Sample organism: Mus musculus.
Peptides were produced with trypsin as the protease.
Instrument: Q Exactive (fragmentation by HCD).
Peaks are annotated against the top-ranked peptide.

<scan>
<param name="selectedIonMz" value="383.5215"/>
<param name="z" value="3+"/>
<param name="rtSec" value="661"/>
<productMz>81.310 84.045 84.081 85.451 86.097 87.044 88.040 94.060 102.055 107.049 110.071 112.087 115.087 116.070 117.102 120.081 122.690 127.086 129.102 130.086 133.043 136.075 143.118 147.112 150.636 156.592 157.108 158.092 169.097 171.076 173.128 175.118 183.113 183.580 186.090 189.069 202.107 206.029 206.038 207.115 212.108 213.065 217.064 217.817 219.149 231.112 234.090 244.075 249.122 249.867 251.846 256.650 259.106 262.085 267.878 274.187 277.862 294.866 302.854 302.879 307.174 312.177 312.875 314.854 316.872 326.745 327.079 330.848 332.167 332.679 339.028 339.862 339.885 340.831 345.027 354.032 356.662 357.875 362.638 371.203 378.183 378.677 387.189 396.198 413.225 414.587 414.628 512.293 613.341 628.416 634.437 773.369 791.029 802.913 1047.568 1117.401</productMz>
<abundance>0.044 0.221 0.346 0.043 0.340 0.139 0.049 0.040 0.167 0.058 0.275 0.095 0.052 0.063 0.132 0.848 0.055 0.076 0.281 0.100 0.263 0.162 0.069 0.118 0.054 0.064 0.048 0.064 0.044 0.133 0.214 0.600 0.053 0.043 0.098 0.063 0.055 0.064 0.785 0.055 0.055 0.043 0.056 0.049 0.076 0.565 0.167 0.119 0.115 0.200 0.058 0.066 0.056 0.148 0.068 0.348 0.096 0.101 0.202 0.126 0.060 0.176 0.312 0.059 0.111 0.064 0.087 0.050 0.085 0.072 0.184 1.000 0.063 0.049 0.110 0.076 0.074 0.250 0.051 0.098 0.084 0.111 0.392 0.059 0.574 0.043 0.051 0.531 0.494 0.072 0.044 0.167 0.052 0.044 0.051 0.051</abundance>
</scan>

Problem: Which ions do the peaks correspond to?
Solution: 175.118 [y1 +R]; 312.177 [y2 +H]; 156.592 [y2++]; 413.225 [y3 +T]; 207.115 [y3++]; 512.293 [y4 +V]; 256.650 [y4++]; 613.341 [y5 +T]; 307.174 [y5++]; 773.369 [y6 +C[Carbamidomethyl]]; 387.189 [y6++]; 157.108 [y1-H2O]; 158.092 [y1-NH3]; 396.198 [y3-NH3]; 378.183 [y6-H2O++]; 378.677 [y6-NH3++]; 259.106 [b2-H2O]; 102.055 [a1]; 249.122 [a2]; 84.045 [E-H2O immonium]; 110.071 [H immonium]; 112.087 [R-NH3 immonium]; 120.081 [F immonium]; 133.043 [C(cam) immonium]

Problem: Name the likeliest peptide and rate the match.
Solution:
  EFVC[Carbamidomethyl]TVTHR	99%

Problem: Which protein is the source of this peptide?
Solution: Immunoglobulin heavy constant mu (Ighm, P01872), residues 301 to 309.

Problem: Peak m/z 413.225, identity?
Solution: The peak at m/z 413.225 is y3: the last 3 residues (THR), charge 1+.

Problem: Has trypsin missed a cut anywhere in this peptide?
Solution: The peptide contains none.

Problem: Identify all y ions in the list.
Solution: y1, y2, y3, y4, y5 and y6.